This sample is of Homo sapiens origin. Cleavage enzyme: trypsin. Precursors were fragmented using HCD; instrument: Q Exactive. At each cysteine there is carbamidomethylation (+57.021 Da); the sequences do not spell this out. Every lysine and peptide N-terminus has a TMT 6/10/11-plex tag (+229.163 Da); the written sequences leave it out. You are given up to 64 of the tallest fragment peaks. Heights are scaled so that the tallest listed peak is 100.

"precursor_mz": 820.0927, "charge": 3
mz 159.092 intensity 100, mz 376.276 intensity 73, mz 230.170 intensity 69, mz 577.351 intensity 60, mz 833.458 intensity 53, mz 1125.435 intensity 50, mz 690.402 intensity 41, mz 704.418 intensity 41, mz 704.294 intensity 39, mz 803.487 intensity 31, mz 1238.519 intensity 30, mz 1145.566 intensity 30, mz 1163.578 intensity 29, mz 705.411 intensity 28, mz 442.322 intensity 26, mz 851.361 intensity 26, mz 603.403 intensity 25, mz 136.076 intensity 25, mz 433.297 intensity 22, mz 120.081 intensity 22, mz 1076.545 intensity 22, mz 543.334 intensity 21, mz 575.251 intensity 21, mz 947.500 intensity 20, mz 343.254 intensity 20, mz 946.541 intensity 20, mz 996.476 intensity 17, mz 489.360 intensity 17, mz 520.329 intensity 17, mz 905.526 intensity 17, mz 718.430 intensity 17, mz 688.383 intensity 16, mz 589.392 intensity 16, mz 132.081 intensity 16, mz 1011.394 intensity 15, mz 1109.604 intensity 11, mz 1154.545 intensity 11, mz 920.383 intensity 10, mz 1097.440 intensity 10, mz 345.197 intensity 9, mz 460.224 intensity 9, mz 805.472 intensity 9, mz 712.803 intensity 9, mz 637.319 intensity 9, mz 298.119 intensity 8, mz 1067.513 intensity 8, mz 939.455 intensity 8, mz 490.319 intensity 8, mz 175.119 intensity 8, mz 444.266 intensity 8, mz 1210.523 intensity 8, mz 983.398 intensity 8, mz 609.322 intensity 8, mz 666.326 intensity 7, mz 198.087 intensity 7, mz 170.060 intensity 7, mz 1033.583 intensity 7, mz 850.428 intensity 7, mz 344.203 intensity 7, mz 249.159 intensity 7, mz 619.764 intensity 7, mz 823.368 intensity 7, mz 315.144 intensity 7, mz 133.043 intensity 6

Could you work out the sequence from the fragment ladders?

Since the precursor at m/z 820.0927 has charge 3+, its neutral mass is 2457.256 Da.

y series, C-terminal residue first, counted from water plus a proton (19.018):
y1 376.276: +357.258 = K(+229.16)
y2 489.360: +113.084 = L/I
y3 603.403: +114.043 = N
y4 718.430: +115.027 = D
y6 946.541: +228.111 = a mass that would fit D + L/I, or E + V, or M + P
y7 1109.604: +163.063 = Y
Taking the last y ion from MH+ leaves 1348.66 = a gap, left open

In the b series, reading runs from the N-terminus and begins at a proton (1.007):
b1 343.254: +342.247 = L/I with the terminal +229.16
b2 442.322: +99.068 = V
b3 589.392: +147.070 = F
b4 704.418: +115.026 = D
b5 833.458: +129.040 = E
b6 947.500: +114.042 = N
b7 1076.545: +129.045 = E
b8 1163.578: +87.033 = S

Across the two ladders, b 1163.578 to the complement of y 1109.604: 186.09 = W

The steps fix LVFDENESWY[228.111]DNLK, where a mass stands for residues that they leave open. Each L may be isoleucine.

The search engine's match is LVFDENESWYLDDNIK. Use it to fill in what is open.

LD weighs 228.111, for the gap of 228.111.
Peptide mass: 2457.247 Da (calculated).

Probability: 99%
Fragment matches:
y1	376.276
y2	489.360
y3	603.403
y4	718.430
y6	946.541
y7	1109.604
b1	343.254
b2	442.322
b3	589.392
b4	704.418
b5	833.458
b6	947.500
b7	1076.545
b8	1163.578
b8-18	1145.566
immonium F	120.081
immonium Y	136.076
immonium W	159.092
whole tag	230.170